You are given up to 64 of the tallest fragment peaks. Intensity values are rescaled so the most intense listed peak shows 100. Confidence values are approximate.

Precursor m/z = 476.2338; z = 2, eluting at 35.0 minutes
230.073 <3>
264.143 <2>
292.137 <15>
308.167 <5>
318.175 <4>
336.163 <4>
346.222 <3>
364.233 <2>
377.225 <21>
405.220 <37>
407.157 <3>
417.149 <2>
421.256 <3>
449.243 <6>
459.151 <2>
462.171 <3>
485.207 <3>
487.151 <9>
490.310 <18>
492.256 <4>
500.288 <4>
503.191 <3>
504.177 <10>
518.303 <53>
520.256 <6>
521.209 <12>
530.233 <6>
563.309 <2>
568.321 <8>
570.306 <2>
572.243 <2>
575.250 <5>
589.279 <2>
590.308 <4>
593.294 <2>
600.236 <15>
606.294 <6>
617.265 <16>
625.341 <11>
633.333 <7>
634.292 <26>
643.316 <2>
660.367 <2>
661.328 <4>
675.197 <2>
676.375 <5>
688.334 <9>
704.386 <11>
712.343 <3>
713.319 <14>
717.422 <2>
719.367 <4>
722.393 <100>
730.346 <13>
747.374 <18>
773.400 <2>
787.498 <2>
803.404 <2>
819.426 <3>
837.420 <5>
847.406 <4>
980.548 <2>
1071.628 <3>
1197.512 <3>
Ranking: {"NDPGHLLW": "secure, 99%"}
Mods: none
Elemental formula: C44H62N12O12
Monoisotopic mass: 950.4610 Da
Precursor mass error: -8.4 ppm
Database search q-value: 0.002
Protein match: Ribonuclease P protein subunit p21 (RPP21, Q9H633)
Location: 103-110
Measured neutral mass: 950.453 Da
Fragment ions: 568.321 is y4, 625.341 is y5, 722.393 is y6, 837.420 is y7, 230.073 is b2, 521.209 is b5, 634.292 is b6, 747.374 is b7, 503.191 is b5-H2O, 504.177 is b5-NH3, 617.265 is b6-NH3, 730.346 is b7-NH3, 606.294 is a6, 292.137 is PGH internal, 308.167 is GHL internal, 364.233 is HLL internal, 405.220 is PGHL internal, 421.256 is GHLL internal, 518.303 is PGHLL internal

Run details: Sample: Homo sapiens. Sample details: material: pleural effusion cells; clinical group: epithelioid malignant pleural mesothelioma; extract: HLA class I peptides (W6/32 immunoprecipitation). There was no protease digestion in this experiment. Spectra were acquired on Bruker Daltonics timsTOF series.